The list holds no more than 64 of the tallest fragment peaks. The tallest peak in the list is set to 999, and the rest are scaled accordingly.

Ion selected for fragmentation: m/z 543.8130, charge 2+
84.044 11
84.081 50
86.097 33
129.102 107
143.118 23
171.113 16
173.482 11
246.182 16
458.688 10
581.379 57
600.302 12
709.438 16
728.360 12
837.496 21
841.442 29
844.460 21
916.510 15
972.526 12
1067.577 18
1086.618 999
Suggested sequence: GLAKDDQLKV
Chance of being right: 90%
Monoisotopic mass: 1085.6081 Da; Precursor mass error: +3.1 ppm; Intensity explained: 82%; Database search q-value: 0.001; Protein match: Eukaryotic translation initiation factor 1 (EIF1, P41567); Taxon: Homo sapiens; Order not fixed by the main ion series: G1-L2, A3-D6, K9-V10
Fragment matches: Q-NH3 immonium 84.044, K-NH3 immonium 84.081, L/I immonium 86.097, a2 143.118, b2 171.113, y2 246.182, b6 600.302, b7 728.360, b8 841.442, y8 916.510, parent 1086.618

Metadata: The sample derives from Homo sapiens. Sample details: run type: fraction series; strain: SK-N-MC expressing HLA-A*02:01; material: cells; health: Ewing sarcoma; treatment: untreated; extract: HLA class I peptides (bb7.2 immunoprecipitation); fraction: 5. These are peptides measured without any protease digest. The mass spectrometer was Orbitrap Fusion.